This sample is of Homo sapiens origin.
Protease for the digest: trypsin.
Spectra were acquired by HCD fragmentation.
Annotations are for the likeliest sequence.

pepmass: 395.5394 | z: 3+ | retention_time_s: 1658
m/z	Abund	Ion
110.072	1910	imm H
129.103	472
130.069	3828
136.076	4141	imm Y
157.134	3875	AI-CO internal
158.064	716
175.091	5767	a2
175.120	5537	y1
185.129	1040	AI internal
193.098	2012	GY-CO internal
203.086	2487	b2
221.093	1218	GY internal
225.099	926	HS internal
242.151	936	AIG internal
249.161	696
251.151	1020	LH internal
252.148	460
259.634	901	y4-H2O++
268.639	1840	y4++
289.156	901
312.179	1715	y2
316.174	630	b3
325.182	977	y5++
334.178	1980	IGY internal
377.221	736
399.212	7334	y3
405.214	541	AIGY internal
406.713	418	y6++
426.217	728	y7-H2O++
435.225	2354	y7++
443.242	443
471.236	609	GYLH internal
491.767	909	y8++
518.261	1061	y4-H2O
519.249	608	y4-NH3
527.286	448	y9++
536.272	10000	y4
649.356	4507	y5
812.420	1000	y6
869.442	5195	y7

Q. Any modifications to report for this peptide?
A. Negative.

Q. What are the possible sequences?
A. MAIGYLHSHR
Assignment confidence: 99%
Not ruled out: -

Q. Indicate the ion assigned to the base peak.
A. You are looking at y4 at m/z 536.272, which corresponds to the last 4 residues (HSHR), charge 1+.

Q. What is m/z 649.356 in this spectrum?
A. mz=649.356; ion=y5; description=the last 5 residues (LHSHR), charge 1+

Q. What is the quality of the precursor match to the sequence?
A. Compared with the calculated m/z (395.5380), the error amounts to +3.6 ppm.